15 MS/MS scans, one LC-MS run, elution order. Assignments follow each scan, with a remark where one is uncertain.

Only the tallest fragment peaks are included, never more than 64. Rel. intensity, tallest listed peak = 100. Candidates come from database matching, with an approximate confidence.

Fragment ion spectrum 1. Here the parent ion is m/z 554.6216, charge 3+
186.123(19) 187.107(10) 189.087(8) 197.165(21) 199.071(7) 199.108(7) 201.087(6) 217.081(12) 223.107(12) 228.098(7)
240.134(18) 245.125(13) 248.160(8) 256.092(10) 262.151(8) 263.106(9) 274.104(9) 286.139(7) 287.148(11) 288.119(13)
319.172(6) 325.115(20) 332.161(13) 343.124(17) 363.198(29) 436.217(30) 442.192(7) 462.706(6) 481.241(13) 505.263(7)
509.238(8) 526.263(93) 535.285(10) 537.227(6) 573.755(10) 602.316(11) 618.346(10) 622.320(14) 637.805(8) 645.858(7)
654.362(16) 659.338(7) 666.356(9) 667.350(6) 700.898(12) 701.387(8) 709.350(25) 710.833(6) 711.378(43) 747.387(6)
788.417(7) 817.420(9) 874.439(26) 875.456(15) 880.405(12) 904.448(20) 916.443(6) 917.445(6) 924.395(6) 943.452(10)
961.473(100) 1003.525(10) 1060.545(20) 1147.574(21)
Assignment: KIGDTSVSYK(+57.02)YTSR
Confidence: 75%
Other possibilities: -
Labelled peaks: 187.107: int. SV; 189.087: int. TS; 199.071: int. DT-H2O; 199.108: b_4-NH3^2; 217.081: int. DT; 245.125: y_2-NH3; 256.092: int. GDT-H2O; 262.151: y_2; 274.104: int. GDT; 286.139: int. IGD; 363.198: y_3; 436.217: int. SYK(+57.02); 481.241: y_7^2; 509.238: y_4-NH3; 526.263: y_4; 535.285: int. VSYK(+57.02); 602.316: b_6; 701.387: b_7; 710.833: y_12^2; 711.378: y_5; 788.417: b_8; 874.439: y_6; 943.452: y_7-H2O; 961.473: y_7; 1060.545: y_8; 1147.574: y_9

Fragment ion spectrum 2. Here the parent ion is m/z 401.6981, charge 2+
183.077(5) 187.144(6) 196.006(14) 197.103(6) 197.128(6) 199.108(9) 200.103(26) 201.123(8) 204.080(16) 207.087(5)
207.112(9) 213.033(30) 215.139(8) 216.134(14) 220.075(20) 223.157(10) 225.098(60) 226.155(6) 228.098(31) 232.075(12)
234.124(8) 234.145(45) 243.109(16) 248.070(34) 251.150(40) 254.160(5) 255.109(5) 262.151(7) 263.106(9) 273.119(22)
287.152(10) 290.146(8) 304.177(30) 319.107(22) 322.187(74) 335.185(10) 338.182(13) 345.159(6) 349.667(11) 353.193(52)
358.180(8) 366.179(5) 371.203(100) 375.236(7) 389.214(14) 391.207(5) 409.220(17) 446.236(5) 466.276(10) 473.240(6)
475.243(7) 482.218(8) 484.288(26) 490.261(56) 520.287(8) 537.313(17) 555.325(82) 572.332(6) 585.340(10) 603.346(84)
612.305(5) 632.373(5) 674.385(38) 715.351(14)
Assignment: SC(+57.02)AIHSK
Confidence: 98%
Other possibilities: -
Error: +1.6 ppm
Matched intensity: 45%
Cleavages seen: 5 of 6
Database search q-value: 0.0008
Specificity: one end was not made by the enzyme
Order taken from the database: S6-K7
Labelled peaks: 216.134: y_2-H2O; 220.075: a_2; 234.145: y_2; 248.070: b_2; 319.107: b_3; 322.187: int. AIH; 338.182: int. IHS; 345.159: int. C(+57.02)AI; 349.667: y_6-NH3^2; 353.193: y_3-H2O; 358.180: y_6^2; 371.203: y_3; 409.220: int. AIHS; 466.276: y_4-H2O; 482.218: int. C(+57.02)AIH; 484.288: y_4; 537.313: y_5-H2O; 555.325: y_5; 715.351: y_6

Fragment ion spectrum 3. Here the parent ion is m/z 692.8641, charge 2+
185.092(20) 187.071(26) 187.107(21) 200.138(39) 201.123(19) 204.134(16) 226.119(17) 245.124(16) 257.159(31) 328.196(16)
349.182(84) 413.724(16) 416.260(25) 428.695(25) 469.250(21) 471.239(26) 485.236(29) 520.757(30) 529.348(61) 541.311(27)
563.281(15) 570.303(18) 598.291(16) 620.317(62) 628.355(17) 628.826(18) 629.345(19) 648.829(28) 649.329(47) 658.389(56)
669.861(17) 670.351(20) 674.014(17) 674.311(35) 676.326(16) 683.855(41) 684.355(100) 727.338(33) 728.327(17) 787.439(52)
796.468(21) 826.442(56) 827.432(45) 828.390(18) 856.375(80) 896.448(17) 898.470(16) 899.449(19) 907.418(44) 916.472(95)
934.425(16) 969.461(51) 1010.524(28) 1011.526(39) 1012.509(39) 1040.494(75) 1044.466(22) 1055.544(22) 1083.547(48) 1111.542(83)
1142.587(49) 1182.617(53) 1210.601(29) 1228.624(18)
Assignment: AGPSREEELAAVR
Confidence: 99%
Other possibilities: -
Error: +2.2 ppm
Matched intensity: 62%
Cleavages seen: 10 of 12
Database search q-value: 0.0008
Source protein: Multiple myeloma tumor-associated protein 2 (MMTAG2, Q9BU76)
Location: 59-71
Specificity: one end was not made by the enzyme
Order taken from the database: A1-G2, S4-R5
Labelled peaks: 185.092: int. PS; 226.119: b_3; 257.159: y_2-NH3; 328.196: y_3-NH3; 416.260: y_4; 428.695: b_8^2; 469.250: b_5; 485.236: b_9^2; 520.757: b_10^2; 529.348: y_5; 570.303: a_6; 598.291: b_6; 620.317: y_11-NH3^2; 628.826: y_11^2; 648.829: y_12-NH3^2; 658.389: y_6; 683.855: precursor-H2O^2; 684.355: precursor-NH3^2; 727.338: b_7; 787.439: y_7; 856.375: b_8; 898.470: y_8-H2O; 899.449: y_8-NH3; 916.472: y_8; 969.461: b_9; 1012.509: a_10; 1040.494: b_10; 1055.544: y_9-NH3; 1083.547: a_11; 1111.542: b_11; 1142.587: y_10-NH3; 1182.617: a_12; 1210.601: b_12

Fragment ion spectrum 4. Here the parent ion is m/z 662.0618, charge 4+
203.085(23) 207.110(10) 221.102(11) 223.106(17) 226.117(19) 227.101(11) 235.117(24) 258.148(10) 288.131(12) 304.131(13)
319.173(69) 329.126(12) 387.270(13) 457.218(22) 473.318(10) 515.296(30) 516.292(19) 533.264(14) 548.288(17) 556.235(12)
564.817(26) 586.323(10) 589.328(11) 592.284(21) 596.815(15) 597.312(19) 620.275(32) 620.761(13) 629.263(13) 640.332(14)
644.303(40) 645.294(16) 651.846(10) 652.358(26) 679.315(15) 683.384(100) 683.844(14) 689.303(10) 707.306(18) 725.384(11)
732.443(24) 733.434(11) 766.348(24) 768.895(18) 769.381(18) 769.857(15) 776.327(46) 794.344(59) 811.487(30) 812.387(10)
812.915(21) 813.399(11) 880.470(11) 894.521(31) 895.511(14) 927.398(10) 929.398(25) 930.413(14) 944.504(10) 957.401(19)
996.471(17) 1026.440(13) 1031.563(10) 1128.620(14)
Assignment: GRENYSSYSSFSSPHM(+15.99)KPAPVGSR as its M+1 isotope
Confidence: 95%
Other possibilities: -
Matched intensity: 55%
Cleavages seen: 14 of 23
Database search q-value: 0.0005
Source protein: DBIRD complex subunit ZNF326 (ZNF326, Q5BKZ1)
Location: 150-173
Order taken from the database: G1-N4, S9-F11, H15-M16, P20-V21, G22-R24
Labelled peaks: 235.117: int. PH; 258.148: y_5^2; 319.173: y_3; 457.218: b_4; 515.296: y_5; 516.292: y_10-CH4SO^2; 548.288: y_10^2; 564.817: y_11-CH4SO^2; 586.323: y_6; 592.284: a_5; 596.815: y_11^2; 597.312: y_11^2 iso1; 620.275: b_5; 640.332: y_12^2; 651.846: y_13-CH4SO^2; 679.315: a_6; 683.384: y_7; 683.844: y_13^2; 689.303: b_6-H2O; 707.306: b_6; 766.348: a_7; 776.327: b_7-H2O; 794.344: b_7; 811.487: y_8; 957.401: b_8; 1026.440: b_9-H2O; 1128.620: y_11-CH4SO

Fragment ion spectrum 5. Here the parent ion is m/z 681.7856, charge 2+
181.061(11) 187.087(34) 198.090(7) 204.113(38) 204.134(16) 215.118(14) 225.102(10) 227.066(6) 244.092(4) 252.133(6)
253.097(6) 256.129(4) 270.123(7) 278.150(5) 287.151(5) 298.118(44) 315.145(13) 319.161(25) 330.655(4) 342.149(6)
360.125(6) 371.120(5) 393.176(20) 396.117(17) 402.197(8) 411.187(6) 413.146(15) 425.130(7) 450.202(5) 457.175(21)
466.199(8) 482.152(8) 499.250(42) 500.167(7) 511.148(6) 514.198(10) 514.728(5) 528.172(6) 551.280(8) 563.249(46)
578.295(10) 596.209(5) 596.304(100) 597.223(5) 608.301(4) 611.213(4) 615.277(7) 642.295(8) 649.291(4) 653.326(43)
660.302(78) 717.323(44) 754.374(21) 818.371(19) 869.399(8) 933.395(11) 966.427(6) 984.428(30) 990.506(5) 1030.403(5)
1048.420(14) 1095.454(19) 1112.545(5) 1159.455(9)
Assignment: WQDDTGPPM(+15.99)DK(+57.02)
Confidence: 50%
Other possibilities: WQDDTGPPM(+15.99)D(+57.02)K (confidence 25%)
The fragments leave the site open.
Labelled peaks, taking the likeliest candidate: 204.134: y_1; 252.133: int. GPP; 256.129: int. TGP; 287.151: a_2; 298.118: b_2-NH3; 315.145: b_2; 319.161: y_2; 330.655: y_5^2; 342.149: int. PPM(+15.99); 360.125: int. PM(+15.99)D; 402.197: y_3-CH4SO; 413.146: b_3-NH3; 457.175: int. PPM(+15.99)D; 466.199: y_3; 499.250: y_4-CH4SO; 528.172: b_4-NH3; 563.249: y_4; 596.304: y_5-CH4SO; 642.295: y_5-H2O; 653.326: y_6-CH4SO; 660.302: y_5; 717.323: y_6; 754.374: y_7-CH4SO; 818.371: y_7; 869.399: y_8-CH4SO; 933.395: y_8; 984.428: y_9-CH4SO; 1048.420: y_9

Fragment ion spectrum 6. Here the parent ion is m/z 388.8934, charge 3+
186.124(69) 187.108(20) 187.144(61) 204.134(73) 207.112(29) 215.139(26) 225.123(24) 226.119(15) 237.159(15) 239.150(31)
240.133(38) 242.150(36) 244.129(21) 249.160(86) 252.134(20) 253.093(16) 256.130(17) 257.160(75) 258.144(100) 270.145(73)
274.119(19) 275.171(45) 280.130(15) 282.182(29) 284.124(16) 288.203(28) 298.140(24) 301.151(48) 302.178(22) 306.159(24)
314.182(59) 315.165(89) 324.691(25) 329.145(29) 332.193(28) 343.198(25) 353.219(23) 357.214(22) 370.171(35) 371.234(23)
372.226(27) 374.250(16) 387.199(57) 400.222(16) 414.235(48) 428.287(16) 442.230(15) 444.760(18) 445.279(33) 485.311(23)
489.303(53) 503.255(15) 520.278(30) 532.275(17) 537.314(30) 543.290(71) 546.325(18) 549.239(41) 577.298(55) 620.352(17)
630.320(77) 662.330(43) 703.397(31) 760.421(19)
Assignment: no peptide assigned

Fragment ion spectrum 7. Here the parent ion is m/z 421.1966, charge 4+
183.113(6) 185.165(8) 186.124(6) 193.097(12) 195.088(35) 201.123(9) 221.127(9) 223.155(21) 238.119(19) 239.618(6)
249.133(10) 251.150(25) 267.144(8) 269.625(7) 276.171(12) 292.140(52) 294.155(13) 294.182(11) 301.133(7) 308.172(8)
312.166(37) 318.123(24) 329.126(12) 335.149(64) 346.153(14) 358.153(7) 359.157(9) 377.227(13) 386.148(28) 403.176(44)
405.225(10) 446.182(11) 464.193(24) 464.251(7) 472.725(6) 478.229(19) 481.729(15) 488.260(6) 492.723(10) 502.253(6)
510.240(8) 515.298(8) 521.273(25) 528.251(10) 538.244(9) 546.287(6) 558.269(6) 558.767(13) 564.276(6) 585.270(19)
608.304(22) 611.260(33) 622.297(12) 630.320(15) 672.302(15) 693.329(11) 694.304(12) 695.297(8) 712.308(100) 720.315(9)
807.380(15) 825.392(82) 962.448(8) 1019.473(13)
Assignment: (+57.02)-KC(+57.02)GYPGHLTFEC(+57.02)R
Confidence: 65%
Other possibilities: K(+57.02)C(+57.02)GYPGHLTFEC(+57.02)R (confidence 25%)
The fragments leave the site open.
Source protein: Protein SREK1IP1 (SREK1IP1, Q8N9Q2)
Location: 17-29
Labelled peaks, taking the likeliest candidate: 186.124: b_1; 195.088: int. GH; 223.155: int. HL-CO; 251.150: int. HL; 292.140: int. PGH; 308.172: int. GHL; 318.123: y_2-NH3; 329.126: b_2-NH3; 335.149: y_2; 346.153: b_2; 386.148: b_3-NH3; 403.176: b_3; 405.225: int. PGHL; 446.182: y_3-H2O; 464.193: y_3; 472.725: y_7-H2O^2; 481.729: y_7^2; 510.240: y_8^2; 558.767: y_9^2; 611.260: y_4; 694.304: y_5-H2O; 712.308: y_5; 720.315: b_6; 807.380: y_6-H2O; 825.392: y_6; 962.448: y_7; 1019.473: y_8

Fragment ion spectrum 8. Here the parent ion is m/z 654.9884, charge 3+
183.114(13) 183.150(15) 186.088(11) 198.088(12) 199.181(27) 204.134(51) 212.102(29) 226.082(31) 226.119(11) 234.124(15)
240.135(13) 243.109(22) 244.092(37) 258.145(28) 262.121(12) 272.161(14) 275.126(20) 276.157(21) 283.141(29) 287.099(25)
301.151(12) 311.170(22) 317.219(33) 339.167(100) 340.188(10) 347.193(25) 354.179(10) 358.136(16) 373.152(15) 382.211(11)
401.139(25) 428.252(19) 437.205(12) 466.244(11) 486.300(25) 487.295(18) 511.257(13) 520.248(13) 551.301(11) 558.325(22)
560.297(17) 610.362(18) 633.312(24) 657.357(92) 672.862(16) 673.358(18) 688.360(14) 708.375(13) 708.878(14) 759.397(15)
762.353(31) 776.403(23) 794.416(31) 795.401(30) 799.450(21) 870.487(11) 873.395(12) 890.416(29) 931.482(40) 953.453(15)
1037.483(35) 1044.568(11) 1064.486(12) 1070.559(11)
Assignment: (+43.01)-DQNFAGATAIHHPNVAEK
Confidence: 80%
Other possibilities: -
Labelled peaks: 258.145: y_2-H2O; 276.157: y_2; 287.099: b_2; 301.151: int. AGAT; 311.170: int. PNV; 347.193: y_3; 373.152: a_3; 382.211: int. PNVA; 401.139: b_3; 428.252: y_4-H2O; 466.244: y_8^2; 560.297: y_5; 657.357: y_6; 672.862: y_13^2; 673.358: y_13^2 iso1; 708.375: y_14^2; 708.878: y_14^2 iso1; 776.403: y_7-H2O; 794.416: y_7; 931.482: y_8; 1044.568: y_9

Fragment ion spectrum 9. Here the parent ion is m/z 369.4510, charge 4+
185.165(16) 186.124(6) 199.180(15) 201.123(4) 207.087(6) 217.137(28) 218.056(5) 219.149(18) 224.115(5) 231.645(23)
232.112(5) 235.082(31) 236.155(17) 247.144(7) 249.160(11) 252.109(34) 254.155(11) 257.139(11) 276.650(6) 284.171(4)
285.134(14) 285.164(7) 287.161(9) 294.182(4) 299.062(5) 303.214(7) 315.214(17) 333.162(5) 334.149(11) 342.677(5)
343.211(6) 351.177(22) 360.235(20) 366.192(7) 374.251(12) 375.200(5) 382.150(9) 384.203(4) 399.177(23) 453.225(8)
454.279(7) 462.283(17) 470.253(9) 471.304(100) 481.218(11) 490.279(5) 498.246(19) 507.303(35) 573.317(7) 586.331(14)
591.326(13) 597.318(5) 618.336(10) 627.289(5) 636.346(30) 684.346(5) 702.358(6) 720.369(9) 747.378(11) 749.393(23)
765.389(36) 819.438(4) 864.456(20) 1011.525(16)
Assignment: LVNHFVEEFK(+57.02)R
Confidence: 75%
Other possibilities: -
Labelled peaks: 185.165: a_2; 254.155: y_3^2; 343.211: y_2-NH3; 351.177: int. VNH; 360.235: y_2; 384.203: int. HFV; 399.177: int. NHF; 490.279: y_3-NH3; 498.246: int. VNHF; 507.303: y_3; 618.336: y_4-H2O; 636.346: y_4; 747.378: y_5-H2O; 765.389: y_5; 864.456: y_6; 1011.525: y_7

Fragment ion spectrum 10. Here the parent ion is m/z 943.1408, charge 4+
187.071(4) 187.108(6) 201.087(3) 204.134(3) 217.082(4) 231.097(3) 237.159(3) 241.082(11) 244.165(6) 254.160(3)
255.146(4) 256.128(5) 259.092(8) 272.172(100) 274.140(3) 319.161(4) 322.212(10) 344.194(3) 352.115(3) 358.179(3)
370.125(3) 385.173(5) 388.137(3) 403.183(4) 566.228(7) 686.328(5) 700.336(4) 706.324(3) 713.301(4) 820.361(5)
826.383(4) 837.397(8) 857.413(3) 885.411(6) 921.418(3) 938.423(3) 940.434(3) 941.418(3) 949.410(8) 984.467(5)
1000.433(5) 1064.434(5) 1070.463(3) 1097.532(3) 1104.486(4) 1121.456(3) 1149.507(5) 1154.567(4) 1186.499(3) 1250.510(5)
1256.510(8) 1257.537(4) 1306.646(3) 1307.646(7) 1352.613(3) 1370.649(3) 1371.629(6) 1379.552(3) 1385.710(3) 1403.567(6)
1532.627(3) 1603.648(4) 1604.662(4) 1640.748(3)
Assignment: SSVM(+15.99)RENEN(+0.98)GEEEEEEAEFGEEDLFHQQGDPR
Confidence: 90%
Other possibilities: -
Error: +2.6 ppm
Matched intensity: 60%
Cleavages seen: 13 of 31
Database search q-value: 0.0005
Source protein: Lamin-B2 (LMNB2, Q03252)
Location: 580-611
Order taken from the database: S1-V3, M4-E6, E13-D23, Q27-D30, P31-R32
Labelled peaks: 187.071: int. GE; 187.108: int. SV; 201.087: int. EA; 231.097: int. EE-CO; 241.082: int. EE-H2O; 254.160: y_2-H2O; 255.146: y_2-NH3; 256.128: b_3-H2O; 259.092: int. EE; 272.172: y_2; 274.140: b_3; 370.125: int. EEE-H2O; 388.137: int. EEE; 700.336: y_6; 706.324: b_6; 820.361: b_7; 837.397: y_7; 885.411: b_8-CH4SO; 949.410: b_8; 984.467: y_8; 1000.433: b_9-CH4SO; 1064.434: b_9; 1097.532: y_9; 1121.456: b_10; 1186.499: b_11-CH4SO; 1250.510: b_11; 1379.552: b_12; 1532.627: y_26^2

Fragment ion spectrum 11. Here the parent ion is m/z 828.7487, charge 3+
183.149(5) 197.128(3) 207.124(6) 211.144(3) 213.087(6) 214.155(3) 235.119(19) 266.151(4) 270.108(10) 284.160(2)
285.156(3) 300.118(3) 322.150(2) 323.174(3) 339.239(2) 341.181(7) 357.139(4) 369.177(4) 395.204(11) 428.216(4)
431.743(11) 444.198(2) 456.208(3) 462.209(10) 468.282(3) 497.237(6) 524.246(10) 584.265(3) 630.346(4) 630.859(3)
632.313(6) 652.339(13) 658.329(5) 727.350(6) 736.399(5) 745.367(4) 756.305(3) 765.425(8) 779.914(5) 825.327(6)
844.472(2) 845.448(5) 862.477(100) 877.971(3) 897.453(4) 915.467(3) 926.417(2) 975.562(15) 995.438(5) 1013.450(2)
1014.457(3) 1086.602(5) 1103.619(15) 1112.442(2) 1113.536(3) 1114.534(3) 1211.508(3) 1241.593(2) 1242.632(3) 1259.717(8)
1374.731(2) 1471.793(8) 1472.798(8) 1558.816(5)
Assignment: GIPHSAS(+79.97)PVSPDGVQIPLKEYGR
Confidence: 70%
Other possibilities: GIPHS(+79.97)ASPVSPDGVQIPLKEYGR (confidence 20%)
The fragments leave the site open.
Source protein: Inactive rhomboid protein 2 (RHBDF2, Q6PJF5)
Location: 319-341
Labelled peaks, taking the likeliest candidate: 183.149: int. IP-CO; 197.128: int. PV; 207.124: int. PH-CO; 211.144: int. IP; 213.087: int. PD; 235.119: int. PH; 266.151: int. PVS-H2O; 270.108: int. PDG; 284.160: int. PVS; 285.156: int. GVQ; 300.118: int. SPD; 322.150: int. PHS; 339.239: int. PLK; 357.139: int. SPDG; 369.177: int. PDGV; 395.204: y_3; 431.743: y_7^2; 468.282: int. PLKE; 497.237: int. PDGVQ; 524.246: y_4; 632.313: b_7-H3PO4; 652.339: y_5; 736.399: y_13^2; 765.425: y_6; 779.914: y_14^2; 844.472: y_7-H2O; 845.448: y_7-NH3; 862.477: y_7; 877.971: y_16^2; 915.467: b_10-H3PO4; 926.417: b_9; 975.562: y_8; 995.438: b_10-H2O; 1013.450: b_10; 1086.602: y_9-NH3; 1103.619: y_9; 1259.717: y_11; 1374.731: y_12; 1471.793: y_13; 1472.798: y_13 iso1; 1558.816: y_14

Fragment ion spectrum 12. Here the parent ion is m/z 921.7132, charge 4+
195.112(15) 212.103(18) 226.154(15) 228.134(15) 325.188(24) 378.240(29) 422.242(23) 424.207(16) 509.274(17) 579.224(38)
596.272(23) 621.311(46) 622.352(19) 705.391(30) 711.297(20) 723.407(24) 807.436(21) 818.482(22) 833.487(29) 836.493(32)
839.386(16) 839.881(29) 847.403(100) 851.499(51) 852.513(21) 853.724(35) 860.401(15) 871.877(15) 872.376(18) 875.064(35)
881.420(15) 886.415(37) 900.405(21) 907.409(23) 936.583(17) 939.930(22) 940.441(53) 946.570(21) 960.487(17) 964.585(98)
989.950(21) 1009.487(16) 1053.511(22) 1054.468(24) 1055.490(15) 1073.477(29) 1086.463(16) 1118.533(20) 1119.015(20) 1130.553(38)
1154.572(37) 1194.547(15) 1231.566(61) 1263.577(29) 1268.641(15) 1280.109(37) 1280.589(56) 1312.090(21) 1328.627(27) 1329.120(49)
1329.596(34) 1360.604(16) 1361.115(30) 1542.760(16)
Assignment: KPPNLSITIPPPEKETQAPGEQDSM(+15.99)LPEGFQNR plus a sodium ion in place of a proton (+21.982 Da), site not determined
Confidence: 40%
Other possibilities: -
Labelled peaks: 226.154: b_2; 325.188: int. PNL; 422.242: int. PPNL; 424.207: y_7^2; 509.274: int. PPNLS; 621.311: y_5; 622.352: int. PPNLSI; 833.487: b_8-H2O; 839.881: y_15-CH4SO^2; 847.403: y_7; 851.499: b_8; 871.877: y_15^2; 872.376: y_15^2 iso1; 875.064: y_23^3; 907.409: y_16^2; 936.583: a_9; 946.570: b_9-H2O; 960.487: y_8; 964.585: b_9; 1054.468: y_19-CH4SO^2; 1086.463: y_19^2; 1130.553: y_10-CH4SO; 1194.547: y_10; 1231.566: y_22-CH4SO^2; 1263.577: y_22^2; 1312.090: y_23^2; 1360.604: y_24^2; 1361.115: y_24^2 iso1

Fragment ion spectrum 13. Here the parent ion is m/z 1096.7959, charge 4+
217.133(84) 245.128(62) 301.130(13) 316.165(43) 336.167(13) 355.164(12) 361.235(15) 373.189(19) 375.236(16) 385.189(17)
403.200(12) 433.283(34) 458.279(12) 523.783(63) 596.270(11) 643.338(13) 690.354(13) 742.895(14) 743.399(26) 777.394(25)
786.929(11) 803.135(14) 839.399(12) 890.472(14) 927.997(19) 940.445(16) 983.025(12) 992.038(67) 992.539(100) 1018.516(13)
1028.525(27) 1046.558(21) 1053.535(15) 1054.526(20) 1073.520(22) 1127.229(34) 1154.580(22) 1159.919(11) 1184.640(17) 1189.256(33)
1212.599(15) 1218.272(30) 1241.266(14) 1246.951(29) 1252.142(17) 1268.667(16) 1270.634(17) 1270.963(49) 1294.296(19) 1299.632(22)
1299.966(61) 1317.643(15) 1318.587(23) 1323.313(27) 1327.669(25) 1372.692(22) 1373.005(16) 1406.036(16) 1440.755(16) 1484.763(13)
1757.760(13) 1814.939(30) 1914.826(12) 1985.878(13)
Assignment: GIPFASASSSVYYGSYSRPYGSDKPWPSLLDKEREESLR as its M+2 isotope
Confidence: 60%
Other possibilities: -
Labelled peaks: 375.236: y_3; 523.783: y_8^2; 927.997: y_15^2; 983.025: y_16-H2O^2; 992.038: y_16^2; 992.539: y_16^2 iso1; 1046.558: y_8; 1159.919: y_29^3; 1246.951: y_32^3; 1270.634: y_33^3; 1270.963: y_33^3 iso1; 1299.632: y_34^3; 1299.966: y_34^3 iso1; 1323.313: y_35^3

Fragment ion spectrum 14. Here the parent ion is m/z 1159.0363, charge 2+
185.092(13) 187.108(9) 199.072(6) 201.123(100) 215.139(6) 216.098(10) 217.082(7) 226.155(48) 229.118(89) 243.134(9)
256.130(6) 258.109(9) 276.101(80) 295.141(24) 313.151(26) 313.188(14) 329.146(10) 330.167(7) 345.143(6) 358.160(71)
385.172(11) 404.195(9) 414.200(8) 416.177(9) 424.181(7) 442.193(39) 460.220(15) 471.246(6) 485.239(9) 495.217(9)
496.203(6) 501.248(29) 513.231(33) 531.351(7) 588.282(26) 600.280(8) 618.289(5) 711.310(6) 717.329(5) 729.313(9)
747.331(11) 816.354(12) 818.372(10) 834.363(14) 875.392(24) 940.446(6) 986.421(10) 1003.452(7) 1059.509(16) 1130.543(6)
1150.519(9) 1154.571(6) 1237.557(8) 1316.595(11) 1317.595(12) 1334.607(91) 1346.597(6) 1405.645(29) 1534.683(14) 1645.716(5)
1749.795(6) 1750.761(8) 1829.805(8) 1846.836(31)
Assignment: DLELPSQEAPSFQGTESPKPC(+57.02)
Confidence: 99%
Other possibilities: -
Error: +0.0 ppm
Matched intensity: 85%
Cleavages seen: 16 of 20
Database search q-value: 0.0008
Source protein: Inactive rhomboid protein 2 (RHBDF2, Q6PJF5)
Location: 161-181
Specificity: one end was not made by the enzyme
Order taken from the database: D1-L2, P5-Q7, P20-C21
Labelled peaks: 185.092: int. PS; 199.072: int. ES-H2O; 201.123: a_2; 215.139: int. LE-CO; 216.098: int. SQ; 217.082: int. ES; 226.155: int. PK; 229.118: b_2; 243.134: int. LE; 256.130: int. APS; 258.109: int. QE; 276.101: y_2; 295.141: int. PSQ-H2O; 313.151: int. PSQ; 313.188: int. SPK; 329.146: int. QEA; 330.167: a_3; 345.143: int. SQE; 358.160: b_3; 385.172: int. EAPS; 404.195: y_3; 416.177: int. SQEA; 442.193: int. PSQE; 460.220: int. PSFQ; 471.246: b_4; 501.248: y_4; 513.231: int. PSQEA; 588.282: y_5; 618.289: int. PSFQGT; 717.329: y_6; 818.372: y_7; 875.392: y_8; 986.421: y_9-NH3; 1003.452: y_9; 1150.519: y_10; 1237.557: y_11; 1316.595: y_12-H2O; 1317.595: y_12-H2O iso1; 1334.607: y_12; 1405.645: y_13; 1534.683: y_14; 1645.716: y_15-NH3; 1829.805: y_17-NH3; 1846.836: y_17

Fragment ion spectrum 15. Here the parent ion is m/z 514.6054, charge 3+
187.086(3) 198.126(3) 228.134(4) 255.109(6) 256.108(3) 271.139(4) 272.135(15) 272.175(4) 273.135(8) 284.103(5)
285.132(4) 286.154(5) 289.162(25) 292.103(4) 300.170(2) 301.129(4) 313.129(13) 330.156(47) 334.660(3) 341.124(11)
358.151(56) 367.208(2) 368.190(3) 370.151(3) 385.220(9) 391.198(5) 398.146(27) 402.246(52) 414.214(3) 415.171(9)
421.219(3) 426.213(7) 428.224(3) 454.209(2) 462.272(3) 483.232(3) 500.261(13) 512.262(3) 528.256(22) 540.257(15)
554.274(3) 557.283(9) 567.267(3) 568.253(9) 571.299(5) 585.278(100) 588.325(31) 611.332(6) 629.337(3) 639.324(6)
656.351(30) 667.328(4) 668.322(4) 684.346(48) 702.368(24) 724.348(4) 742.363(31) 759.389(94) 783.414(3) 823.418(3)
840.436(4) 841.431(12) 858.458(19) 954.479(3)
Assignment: (+57.02)-HYGLGVVGNWLNR
Confidence: 45%
Other possibilities: H(+57.02)YGLGVVGNWLNR (confidence 25%)
The fragments leave the site open.
Labelled peaks, taking the likeliest candidate: 228.134: int. LN; 271.139: int. VGN; 272.135: y_2-NH3; 272.175: int. WL-CO; 273.135: int. NW-CO; 286.154: y_4-NH3^2; 289.162: y_2; 300.170: int. WL; 301.129: int. NW; 330.156: a_2; 358.151: b_2; 385.220: y_3-NH3; 391.198: int. YGLG; 402.246: y_3; 414.214: int. NWL; 415.171: b_3; 421.219: y_7-NH3^2; 500.261: a_4; 528.256: b_4; 557.283: a_5; 567.267: b_5-H2O; 571.299: y_4-NH3; 585.278: b_5; 588.325: y_4; 656.351: a_6; 684.346: b_6; 702.368: y_5; 742.363: y_6-NH3; 759.389: y_6; 783.414: b_7; 840.436: b_8; 841.431: y_7-NH3; 858.458: y_7; 954.479: b_9

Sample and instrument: Sampled organism(s): Homo sapiens. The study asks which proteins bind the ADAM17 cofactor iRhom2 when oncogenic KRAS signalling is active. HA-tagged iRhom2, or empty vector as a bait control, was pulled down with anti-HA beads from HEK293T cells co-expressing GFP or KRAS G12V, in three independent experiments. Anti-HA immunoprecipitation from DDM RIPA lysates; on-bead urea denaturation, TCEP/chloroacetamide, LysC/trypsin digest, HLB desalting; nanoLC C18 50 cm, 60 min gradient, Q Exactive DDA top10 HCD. The proteins underwent trypsin digestion. Fragmentation: HCD; instrument: Q Exactive.